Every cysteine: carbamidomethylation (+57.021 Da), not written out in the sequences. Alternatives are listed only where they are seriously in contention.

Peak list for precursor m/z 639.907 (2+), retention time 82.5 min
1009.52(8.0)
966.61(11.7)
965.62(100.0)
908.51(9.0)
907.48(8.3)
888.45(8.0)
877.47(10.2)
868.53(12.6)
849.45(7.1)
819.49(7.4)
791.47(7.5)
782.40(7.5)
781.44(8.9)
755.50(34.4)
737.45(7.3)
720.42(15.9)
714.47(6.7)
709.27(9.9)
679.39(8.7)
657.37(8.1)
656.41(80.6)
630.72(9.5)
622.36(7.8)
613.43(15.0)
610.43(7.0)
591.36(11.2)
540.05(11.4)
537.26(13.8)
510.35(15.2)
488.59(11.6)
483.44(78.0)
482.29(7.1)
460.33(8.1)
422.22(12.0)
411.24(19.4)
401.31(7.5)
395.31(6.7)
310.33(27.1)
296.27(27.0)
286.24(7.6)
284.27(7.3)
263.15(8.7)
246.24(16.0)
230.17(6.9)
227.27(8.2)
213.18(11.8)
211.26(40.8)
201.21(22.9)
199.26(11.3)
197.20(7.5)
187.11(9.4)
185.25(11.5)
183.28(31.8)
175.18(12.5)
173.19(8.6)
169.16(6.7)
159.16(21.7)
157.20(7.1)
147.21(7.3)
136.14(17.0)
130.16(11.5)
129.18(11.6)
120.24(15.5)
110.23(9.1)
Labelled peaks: y1-H2O at 129.18; y1 at 147.21; a2 at 173.19; b2-H2O at 183.28; b2 at 201.21; y2 at 246.24; a3 at 286.24; b3-H2O at 296.27; b4 at 411.24; y4 at 460.33; y9^2+ at 483.44; y10^2+ at 540.05; y6 at 656.41; y6 isotope at 657.37; b7 at 720.42; y7-H2O at 737.45; y7 at 755.50; a8 at 791.47; b8 at 819.49; y8 at 868.53; y9 at 965.62; y9 isotope at 966.61
Likeliest peptide: ISIPIVPVVDVK - confident
Modified residues: none; Calculated monoisotopic mass: 1277.7959 Da; Backbone bonds with an ion: 9 of 11; Protein: Uncharacterized protein (SPN3US_0036, G5DEC9); Protein's organism: Salmonella phage

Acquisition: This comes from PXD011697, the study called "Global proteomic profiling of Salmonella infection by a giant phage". The specimen is from Salmonella phage SPN3US. Sample conditions: material: cells; medium: M9CA medium with glucose. The protein sample was treated with trypsin for digestion. Recorded on Orbitrap Fusion Lumos. Fragment tolerance: 0.5 m/z.